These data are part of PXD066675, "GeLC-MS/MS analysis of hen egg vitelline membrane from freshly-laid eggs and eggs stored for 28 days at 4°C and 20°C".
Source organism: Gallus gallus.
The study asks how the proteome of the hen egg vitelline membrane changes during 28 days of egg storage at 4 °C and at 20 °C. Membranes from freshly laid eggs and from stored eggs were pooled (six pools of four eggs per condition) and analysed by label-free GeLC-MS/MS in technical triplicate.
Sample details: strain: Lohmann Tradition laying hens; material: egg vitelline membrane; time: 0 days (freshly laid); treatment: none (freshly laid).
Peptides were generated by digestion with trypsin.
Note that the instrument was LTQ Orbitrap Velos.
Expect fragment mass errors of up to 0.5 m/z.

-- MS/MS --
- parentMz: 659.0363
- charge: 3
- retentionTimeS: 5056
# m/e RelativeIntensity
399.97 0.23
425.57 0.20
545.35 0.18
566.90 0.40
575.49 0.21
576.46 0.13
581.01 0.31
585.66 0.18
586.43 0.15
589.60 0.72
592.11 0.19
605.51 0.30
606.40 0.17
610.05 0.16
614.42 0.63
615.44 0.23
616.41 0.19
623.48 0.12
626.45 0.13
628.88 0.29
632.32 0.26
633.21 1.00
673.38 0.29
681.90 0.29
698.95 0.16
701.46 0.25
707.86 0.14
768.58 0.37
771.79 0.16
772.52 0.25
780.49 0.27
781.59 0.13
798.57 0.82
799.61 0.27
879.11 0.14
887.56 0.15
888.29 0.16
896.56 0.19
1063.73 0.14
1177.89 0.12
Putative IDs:
* LATYLILM(+15.99)KNPSPADLAK (confidence 90%)
Calculated mass: 1974.0860 Da | Share of listed intensity explained: 40% | Backbone bonds with an ion: 5 of 17 | Observed mass: 1974.087 Da | Order not fixed by the main ion series: L1-L5, I6-K9, P13-K18
Fragment assignments: 399.97 y8++ | 589.60 b10++ | 614.42 y6 | 615.44 y6 isotope | 628.88 b11-H2O++ | 701.46 y7 | 707.86 y13++ | 780.49 y8-H2O | 781.59 y8-H2O isotope | 798.57 y8 | 799.61 y8 isotope | 1063.73 b9 | 1177.89 b10